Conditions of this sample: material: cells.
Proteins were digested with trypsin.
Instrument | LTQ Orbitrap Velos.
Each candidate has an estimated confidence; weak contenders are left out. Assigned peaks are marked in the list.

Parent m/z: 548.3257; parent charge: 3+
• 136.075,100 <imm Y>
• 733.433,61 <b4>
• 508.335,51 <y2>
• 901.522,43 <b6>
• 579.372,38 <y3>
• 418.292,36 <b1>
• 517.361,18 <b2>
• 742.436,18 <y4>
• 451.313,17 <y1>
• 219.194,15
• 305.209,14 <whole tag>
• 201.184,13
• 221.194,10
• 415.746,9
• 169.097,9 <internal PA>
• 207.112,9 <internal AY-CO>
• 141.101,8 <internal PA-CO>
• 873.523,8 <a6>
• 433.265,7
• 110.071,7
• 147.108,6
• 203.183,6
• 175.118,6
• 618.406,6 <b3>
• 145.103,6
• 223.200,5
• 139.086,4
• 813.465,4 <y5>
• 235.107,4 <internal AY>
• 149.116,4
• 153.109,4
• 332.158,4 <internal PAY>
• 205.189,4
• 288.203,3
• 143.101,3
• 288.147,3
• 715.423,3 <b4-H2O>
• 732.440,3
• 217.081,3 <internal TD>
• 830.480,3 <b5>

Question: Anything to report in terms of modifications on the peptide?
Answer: Yes. The peptide carries the following: an iTRAQ 8-plex tag on the N-terminus and an iTRAQ 8-plex tag on K10.

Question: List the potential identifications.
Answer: (+304.21)-IVTDPAYAGK(+304.21) (99%)

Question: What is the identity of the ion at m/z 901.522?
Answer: m/z 901.522 is b6: the first 6 residues (IVTDPA), charge 1+.

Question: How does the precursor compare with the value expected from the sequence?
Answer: The m/z calculates to 548.3257, so the error is +0.1 ppm.